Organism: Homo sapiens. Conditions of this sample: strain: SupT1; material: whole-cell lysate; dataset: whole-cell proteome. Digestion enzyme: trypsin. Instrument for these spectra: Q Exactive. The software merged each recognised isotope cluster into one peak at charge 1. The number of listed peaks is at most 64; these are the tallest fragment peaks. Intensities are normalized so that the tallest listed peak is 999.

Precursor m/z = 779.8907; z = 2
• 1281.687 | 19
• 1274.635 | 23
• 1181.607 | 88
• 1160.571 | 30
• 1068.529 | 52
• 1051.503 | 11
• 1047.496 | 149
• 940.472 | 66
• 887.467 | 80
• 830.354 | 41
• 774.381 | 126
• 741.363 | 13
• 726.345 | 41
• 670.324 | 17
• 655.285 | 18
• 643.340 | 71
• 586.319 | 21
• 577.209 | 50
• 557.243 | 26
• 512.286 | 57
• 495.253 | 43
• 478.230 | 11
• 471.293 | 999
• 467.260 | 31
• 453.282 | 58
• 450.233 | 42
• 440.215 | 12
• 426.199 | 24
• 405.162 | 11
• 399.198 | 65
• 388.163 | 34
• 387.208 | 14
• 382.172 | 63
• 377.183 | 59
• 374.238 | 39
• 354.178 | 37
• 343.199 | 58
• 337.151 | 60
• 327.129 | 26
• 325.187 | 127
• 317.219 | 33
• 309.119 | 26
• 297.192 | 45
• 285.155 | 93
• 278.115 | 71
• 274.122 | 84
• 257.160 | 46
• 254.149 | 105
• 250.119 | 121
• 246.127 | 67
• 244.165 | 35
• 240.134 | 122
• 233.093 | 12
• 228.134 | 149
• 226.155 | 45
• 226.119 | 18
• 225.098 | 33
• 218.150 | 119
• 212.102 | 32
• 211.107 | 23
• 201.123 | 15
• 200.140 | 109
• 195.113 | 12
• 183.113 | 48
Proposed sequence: GNINIC(cam)LMGDPGVAK, 99%
Mods: carbamidomethylation on C6; Mass error: +1.6 ppm; Bonds covered: 11 of 14; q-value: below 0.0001
Ions assigned: y(2) (218.15); y(3) (317.22); y(4) (374.24); y(5) (471.29); y(6) (586.32); y(7) (643.34); y(8) (774.38); y(9) (887.47); y(10) (1047.50); y(11) (1160.57); y(12) (1274.64); b(3) (285.16); b(4) (399.20); b(5) (512.29); y(2)-H2O (200.14); y(2)-NH3 (201.12); b(4)-NH3 (382.17); b(5)-NH3 (495.25); b(6)-NH3 (655.29); a(3) (257.16); internal-NI (228.13); internal-IC(cam)-CO (246.13); internal-PGV (254.15); internal-IC(cam) (274.12); internal-PGVA (325.19); internal-GDPG (327.13); internal-IC(cam)L (387.21); internal-NIC(cam) (388.16); internal-C(cam)LM (405.16)